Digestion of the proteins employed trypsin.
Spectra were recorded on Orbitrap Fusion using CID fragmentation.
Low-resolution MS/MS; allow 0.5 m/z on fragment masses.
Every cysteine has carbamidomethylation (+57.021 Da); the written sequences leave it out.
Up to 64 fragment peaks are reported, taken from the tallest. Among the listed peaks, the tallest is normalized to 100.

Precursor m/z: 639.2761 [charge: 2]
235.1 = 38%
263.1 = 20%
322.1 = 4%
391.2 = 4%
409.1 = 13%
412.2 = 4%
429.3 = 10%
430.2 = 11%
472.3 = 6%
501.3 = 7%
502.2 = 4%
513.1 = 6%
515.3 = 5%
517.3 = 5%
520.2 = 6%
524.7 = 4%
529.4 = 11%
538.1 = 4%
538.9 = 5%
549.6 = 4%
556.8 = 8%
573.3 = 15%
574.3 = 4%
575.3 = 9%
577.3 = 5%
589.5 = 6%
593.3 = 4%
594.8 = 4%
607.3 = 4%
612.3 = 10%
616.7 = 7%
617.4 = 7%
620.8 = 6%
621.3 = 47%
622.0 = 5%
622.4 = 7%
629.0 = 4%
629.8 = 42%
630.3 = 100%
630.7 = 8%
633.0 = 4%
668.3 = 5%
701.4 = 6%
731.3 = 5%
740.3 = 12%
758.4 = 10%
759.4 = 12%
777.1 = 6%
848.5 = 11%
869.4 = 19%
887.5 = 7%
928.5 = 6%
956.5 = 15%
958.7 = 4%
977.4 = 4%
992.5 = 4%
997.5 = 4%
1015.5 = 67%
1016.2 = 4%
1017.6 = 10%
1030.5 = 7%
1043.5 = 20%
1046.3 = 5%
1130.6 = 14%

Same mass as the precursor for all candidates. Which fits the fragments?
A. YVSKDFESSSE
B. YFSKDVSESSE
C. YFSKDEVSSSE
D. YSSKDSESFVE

Answer: A

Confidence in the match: high
Ion assignments: y4 at 409.1 | y9 at 1015.5 | b2 at 263.1 | b5 at 593.3 | b6 at 740.3 | b7 at 869.4 | b8 at 956.5 | b9 at 1043.5 | b10 at 1130.6 | y4-H2O at 391.2 | y5-H2O at 520.2 | y9-H2O at 997.5 | b5-H2O at 575.3 | y2 or a2 at 235.1 | precursor-H2O^2 at 630.3